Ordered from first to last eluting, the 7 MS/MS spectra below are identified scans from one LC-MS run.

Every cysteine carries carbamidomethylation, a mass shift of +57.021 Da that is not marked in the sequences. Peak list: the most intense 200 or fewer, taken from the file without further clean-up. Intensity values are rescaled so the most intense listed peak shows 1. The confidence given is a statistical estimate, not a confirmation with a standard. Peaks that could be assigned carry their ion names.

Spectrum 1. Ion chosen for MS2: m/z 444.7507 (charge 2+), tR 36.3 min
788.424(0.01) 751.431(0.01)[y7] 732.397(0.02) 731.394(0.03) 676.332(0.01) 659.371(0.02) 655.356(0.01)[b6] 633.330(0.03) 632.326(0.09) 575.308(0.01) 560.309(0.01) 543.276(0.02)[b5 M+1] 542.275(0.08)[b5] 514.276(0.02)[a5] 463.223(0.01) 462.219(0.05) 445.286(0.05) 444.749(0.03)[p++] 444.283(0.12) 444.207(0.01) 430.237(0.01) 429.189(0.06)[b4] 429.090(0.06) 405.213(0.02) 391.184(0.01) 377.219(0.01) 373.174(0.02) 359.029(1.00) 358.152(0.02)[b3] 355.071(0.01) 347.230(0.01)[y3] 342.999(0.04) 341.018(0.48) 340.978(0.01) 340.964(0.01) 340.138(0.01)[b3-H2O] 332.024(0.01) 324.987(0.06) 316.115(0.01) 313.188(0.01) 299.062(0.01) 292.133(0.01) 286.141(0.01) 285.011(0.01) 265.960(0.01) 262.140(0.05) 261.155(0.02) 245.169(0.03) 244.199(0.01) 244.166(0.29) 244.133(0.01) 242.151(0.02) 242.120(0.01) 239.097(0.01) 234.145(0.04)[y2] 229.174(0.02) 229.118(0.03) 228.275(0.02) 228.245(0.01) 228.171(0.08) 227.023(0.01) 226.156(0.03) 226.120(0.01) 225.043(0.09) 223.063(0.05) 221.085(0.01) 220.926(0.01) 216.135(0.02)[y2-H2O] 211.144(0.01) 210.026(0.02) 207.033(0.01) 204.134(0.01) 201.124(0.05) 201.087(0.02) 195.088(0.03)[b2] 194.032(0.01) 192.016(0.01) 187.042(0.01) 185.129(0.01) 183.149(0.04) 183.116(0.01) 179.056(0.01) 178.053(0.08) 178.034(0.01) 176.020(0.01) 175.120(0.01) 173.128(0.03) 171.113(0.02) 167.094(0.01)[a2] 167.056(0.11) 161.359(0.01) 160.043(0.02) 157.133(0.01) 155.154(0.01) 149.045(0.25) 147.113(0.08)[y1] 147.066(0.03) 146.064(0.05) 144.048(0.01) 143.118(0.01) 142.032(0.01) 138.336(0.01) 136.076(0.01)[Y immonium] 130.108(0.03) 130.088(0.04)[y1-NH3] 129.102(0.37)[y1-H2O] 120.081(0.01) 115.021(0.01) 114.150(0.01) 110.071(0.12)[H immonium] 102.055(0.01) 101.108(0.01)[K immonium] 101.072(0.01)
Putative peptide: HGYAILSK
Confidence: 0.90
Runners-up: none
Precursor mass error: +0.4 ppm
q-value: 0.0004
Order not fixed by the main ion series: none

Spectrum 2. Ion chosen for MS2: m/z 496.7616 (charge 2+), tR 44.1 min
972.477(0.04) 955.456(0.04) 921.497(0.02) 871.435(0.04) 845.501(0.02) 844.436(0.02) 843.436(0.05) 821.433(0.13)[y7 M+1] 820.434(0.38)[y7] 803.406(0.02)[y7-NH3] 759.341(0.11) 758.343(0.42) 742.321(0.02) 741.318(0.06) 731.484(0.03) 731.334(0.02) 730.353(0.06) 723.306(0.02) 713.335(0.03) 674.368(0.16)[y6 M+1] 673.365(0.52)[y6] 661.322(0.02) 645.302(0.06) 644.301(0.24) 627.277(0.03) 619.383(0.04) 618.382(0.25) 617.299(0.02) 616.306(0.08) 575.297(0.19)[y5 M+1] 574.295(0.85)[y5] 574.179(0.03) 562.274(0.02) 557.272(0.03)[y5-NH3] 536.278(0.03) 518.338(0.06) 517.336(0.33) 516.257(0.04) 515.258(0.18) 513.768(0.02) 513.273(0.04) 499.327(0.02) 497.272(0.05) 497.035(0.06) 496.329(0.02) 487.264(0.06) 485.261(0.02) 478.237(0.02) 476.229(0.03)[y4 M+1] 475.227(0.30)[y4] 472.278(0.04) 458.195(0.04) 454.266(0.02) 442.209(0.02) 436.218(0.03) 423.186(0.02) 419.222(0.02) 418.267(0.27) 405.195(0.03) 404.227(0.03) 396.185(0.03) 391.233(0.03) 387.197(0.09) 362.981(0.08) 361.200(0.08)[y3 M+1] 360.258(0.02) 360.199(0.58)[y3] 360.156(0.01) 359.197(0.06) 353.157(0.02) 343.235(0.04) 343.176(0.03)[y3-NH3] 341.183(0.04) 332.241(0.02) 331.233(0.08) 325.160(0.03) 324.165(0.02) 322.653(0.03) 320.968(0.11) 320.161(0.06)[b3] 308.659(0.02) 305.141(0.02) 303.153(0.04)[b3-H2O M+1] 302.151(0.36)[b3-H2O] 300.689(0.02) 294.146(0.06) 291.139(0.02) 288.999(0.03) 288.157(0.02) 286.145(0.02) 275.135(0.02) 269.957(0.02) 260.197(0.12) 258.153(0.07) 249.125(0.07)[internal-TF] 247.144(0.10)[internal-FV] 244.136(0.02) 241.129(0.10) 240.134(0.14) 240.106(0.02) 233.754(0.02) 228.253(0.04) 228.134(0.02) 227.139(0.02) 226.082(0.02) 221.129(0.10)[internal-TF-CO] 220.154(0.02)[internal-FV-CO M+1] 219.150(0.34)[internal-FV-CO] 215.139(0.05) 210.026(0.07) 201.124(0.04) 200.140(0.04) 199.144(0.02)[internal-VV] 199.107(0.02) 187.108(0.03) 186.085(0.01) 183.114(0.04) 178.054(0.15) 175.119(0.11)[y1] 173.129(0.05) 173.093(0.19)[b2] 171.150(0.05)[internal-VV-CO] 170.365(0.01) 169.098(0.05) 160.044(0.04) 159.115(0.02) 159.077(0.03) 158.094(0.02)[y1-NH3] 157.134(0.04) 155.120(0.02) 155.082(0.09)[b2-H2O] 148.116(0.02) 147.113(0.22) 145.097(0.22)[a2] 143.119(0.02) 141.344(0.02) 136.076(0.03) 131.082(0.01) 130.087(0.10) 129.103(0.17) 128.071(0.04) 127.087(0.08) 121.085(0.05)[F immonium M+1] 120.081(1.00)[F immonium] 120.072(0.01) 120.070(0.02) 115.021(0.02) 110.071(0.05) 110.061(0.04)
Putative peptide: ATFVVDGQR
Confidence: 0.99
Runners-up: none
Precursor mass error: -0.0 ppm
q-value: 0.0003
Order not fixed by the main ion series: A1-T2, G7-Q8

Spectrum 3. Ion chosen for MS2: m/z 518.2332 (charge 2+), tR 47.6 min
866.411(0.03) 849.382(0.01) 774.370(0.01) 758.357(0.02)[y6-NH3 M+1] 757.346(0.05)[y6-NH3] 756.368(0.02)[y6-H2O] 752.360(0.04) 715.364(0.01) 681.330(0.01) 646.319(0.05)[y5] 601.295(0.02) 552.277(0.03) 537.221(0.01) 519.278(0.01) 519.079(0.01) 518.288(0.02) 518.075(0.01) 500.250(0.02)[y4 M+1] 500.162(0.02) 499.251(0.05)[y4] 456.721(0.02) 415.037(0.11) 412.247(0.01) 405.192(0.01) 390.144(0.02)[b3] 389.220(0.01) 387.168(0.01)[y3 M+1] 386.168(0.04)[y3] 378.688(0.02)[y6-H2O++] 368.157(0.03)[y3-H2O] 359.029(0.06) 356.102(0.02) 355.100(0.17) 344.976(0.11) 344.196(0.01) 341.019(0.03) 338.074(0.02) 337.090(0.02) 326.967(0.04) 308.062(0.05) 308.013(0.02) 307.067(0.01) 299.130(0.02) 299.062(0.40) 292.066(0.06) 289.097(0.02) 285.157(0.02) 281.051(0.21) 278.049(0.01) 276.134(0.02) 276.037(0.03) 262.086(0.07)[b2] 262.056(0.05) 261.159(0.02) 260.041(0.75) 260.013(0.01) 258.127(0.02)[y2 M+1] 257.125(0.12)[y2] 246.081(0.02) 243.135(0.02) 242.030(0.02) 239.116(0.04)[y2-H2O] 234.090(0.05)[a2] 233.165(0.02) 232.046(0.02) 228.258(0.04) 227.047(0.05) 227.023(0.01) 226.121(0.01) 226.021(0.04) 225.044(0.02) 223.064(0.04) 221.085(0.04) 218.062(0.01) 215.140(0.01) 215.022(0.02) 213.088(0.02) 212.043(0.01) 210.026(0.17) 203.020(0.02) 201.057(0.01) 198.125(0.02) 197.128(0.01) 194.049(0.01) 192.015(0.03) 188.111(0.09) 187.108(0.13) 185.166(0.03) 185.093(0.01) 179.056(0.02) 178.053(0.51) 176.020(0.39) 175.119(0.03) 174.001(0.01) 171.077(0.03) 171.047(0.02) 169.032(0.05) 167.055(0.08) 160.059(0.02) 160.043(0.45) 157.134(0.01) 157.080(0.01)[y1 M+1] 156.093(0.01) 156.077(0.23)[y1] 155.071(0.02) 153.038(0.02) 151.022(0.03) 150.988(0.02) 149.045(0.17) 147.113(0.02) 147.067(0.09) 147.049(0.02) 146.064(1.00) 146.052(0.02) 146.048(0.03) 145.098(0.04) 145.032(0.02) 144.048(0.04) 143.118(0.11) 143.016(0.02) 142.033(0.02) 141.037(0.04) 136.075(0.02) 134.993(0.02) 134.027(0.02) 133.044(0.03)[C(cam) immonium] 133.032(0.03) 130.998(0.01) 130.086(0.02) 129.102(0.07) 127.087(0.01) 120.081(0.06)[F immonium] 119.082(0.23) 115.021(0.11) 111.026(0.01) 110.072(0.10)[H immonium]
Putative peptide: TCQFLETH
Confidence: 0.90
Runners-up: none
Precursor mass error: +2.6 ppm
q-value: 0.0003
Order not fixed by the main ion series: T1-C2

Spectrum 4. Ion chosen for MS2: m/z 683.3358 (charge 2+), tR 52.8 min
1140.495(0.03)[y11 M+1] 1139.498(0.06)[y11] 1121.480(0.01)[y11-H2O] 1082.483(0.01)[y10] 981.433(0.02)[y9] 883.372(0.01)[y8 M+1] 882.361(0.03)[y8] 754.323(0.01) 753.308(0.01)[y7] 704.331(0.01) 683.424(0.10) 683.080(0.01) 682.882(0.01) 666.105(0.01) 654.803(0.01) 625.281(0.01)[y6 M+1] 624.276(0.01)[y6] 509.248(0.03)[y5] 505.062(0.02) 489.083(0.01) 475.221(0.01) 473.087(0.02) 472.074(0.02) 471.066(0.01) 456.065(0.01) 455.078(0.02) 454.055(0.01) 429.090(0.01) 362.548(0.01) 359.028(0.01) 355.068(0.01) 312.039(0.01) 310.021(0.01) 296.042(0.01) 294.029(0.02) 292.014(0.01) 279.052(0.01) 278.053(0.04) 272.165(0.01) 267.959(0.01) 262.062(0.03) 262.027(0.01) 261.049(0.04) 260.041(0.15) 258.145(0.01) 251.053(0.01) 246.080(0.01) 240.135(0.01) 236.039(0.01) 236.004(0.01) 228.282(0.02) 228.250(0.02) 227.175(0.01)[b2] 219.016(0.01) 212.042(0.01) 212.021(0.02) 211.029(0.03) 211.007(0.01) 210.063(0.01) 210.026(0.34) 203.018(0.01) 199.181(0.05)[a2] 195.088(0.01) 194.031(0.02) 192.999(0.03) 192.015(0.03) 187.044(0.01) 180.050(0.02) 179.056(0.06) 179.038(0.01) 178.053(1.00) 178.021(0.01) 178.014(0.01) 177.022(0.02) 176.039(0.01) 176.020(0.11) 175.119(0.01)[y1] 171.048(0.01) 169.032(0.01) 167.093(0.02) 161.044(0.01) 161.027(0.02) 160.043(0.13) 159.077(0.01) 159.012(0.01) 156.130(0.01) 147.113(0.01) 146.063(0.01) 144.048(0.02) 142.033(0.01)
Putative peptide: LIGTVEEDGYGGR
Confidence: 0.90
Runners-up: none
Precursor mass error: -0.1 ppm
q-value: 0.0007
Order not fixed by the main ion series: G9-G12

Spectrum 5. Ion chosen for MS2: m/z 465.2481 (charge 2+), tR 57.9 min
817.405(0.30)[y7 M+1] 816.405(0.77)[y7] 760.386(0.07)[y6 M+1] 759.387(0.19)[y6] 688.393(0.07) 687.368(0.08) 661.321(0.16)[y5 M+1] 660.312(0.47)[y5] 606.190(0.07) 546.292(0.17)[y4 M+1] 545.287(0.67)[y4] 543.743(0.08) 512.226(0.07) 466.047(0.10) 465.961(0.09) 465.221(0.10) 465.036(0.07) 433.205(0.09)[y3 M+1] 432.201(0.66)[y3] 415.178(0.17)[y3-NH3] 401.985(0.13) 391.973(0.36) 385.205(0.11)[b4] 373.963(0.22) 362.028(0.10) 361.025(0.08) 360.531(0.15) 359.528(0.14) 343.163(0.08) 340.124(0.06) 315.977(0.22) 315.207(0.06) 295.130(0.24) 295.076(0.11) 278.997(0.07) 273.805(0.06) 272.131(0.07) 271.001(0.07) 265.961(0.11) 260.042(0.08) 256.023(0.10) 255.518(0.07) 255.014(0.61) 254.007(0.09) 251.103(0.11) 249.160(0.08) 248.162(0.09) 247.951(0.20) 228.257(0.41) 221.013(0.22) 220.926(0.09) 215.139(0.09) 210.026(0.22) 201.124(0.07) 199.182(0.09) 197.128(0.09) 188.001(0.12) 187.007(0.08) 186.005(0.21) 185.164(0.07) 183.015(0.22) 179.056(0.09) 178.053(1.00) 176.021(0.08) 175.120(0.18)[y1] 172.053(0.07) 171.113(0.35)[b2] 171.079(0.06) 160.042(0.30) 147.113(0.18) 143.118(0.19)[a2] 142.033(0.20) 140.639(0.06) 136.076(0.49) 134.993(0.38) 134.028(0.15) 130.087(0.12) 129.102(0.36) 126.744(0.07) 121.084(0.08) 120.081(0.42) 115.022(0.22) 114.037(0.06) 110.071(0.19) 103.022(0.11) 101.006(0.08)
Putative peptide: IGVDIPCR
Confidence: 0.99
Runners-up: none
Precursor mass error: +1.7 ppm
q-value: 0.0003
Order not fixed by the main ion series: P6-C7

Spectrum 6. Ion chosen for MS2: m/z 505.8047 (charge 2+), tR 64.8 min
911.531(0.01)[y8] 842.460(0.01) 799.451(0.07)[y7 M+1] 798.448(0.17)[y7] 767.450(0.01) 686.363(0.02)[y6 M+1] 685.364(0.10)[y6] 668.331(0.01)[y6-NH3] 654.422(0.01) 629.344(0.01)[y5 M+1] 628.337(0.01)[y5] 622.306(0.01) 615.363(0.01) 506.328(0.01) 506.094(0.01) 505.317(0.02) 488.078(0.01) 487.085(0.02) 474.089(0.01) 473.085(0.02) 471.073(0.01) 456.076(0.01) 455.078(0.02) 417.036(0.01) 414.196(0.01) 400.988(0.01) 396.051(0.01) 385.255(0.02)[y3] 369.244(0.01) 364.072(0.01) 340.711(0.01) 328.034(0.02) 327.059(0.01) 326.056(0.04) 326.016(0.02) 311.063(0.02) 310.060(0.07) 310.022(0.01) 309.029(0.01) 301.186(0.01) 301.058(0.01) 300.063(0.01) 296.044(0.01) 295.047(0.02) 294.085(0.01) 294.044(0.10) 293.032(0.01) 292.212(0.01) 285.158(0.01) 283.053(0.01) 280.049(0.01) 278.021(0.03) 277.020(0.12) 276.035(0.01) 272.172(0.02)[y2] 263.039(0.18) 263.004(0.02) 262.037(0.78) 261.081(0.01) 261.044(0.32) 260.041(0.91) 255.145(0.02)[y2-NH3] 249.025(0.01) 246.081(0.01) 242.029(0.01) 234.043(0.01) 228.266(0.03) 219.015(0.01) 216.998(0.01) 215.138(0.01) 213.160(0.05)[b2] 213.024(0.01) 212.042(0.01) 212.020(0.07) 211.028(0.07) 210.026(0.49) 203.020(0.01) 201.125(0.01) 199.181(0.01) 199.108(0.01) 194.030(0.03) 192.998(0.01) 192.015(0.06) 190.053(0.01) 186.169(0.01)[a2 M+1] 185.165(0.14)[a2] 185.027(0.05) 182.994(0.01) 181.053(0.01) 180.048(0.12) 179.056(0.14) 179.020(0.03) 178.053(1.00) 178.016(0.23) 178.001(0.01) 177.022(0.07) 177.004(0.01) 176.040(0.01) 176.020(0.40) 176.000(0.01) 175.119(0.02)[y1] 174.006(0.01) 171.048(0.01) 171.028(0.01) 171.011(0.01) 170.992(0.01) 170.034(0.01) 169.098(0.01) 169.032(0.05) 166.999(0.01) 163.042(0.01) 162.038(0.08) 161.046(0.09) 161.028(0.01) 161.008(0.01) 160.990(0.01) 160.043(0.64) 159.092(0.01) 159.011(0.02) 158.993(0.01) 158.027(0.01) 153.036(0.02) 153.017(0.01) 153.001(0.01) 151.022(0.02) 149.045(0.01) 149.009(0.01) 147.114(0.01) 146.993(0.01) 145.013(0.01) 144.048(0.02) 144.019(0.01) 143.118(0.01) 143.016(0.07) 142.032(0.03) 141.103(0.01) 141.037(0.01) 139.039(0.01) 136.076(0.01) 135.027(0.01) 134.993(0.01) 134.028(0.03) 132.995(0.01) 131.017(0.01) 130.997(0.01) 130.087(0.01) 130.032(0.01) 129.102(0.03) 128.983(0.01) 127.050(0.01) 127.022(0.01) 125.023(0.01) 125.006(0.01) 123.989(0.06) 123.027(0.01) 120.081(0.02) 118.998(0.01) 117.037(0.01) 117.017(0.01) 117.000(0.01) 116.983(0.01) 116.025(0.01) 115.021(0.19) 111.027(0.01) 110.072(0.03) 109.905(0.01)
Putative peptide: VILGNELPR
Confidence: 0.90
Runners-up: none
Precursor mass error: +2.8 ppm
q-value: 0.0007
Order not fixed by the main ion series: N5-E6

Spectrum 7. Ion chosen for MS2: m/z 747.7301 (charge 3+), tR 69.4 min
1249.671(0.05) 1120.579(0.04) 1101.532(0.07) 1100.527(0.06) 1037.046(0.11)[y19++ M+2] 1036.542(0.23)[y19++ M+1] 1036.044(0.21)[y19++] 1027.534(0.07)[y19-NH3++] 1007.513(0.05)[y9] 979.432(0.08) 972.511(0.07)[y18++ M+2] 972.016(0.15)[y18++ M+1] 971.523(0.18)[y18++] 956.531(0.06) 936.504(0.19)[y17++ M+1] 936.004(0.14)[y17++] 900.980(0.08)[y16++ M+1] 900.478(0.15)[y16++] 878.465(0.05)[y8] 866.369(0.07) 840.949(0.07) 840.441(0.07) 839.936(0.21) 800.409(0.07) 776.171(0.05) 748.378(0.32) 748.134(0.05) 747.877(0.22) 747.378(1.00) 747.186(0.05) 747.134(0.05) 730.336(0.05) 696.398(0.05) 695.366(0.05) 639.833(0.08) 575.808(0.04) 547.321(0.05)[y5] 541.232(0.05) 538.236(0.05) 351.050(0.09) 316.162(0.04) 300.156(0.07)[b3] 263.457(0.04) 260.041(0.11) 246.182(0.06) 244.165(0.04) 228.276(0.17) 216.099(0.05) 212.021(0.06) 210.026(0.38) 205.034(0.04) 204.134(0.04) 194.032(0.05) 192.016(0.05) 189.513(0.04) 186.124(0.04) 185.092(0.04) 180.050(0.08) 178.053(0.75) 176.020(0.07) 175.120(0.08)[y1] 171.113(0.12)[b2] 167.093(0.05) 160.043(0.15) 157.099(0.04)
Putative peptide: AVEAASLRPLPEETTESTALR
Confidence: 0.90
Runners-up: none
Precursor mass error: +1.6 ppm
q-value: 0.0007
Order not fixed by the main ion series: A1-V2, S6-E12, T14-E16, S17-L20

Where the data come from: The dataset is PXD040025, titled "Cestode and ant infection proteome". Taxon: Temnothorax nylanderi. Haemolymph in ammonium bicarbonate, reduced (DTT), alkylated (iodoacetamide), LysC/trypsin digested, C18 StageTip; nanoLC 50 cm C18, 90 min gradient, Orbitrap Exploris 480 Top20 DDA with HCD. Protease: trypsin. Spectra were acquired by HCD fragmentation.